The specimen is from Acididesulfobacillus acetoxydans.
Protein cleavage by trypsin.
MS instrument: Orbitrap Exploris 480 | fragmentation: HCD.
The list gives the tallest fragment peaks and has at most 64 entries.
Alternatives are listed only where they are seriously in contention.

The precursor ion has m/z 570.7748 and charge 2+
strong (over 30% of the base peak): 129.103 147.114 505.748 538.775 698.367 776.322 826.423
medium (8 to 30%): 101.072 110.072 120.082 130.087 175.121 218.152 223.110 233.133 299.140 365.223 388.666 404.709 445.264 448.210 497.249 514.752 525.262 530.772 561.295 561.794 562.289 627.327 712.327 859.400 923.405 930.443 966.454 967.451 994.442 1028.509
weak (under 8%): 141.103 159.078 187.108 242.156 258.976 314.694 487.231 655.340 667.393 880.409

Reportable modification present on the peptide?
The answer is yes: oxidation on M1.

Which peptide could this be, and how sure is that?
1. M[Oxidation]LERDDFAK | 0.99

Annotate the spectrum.
147.114  y1+
218.152  y2+
365.223  y3+
880.409  y7+
497.249  y8++
776.322  b6+
388.666  b6++
923.405  b7+
994.442  b8+
129.103  y1-H2O+
130.087  y1-NH3+
712.327  b6-CH4SO+
859.400  b7-CH4SO+
930.443  b8-CH4SO+
233.133  a2+
538.775  parent-CH4SO++
120.082  Imm-F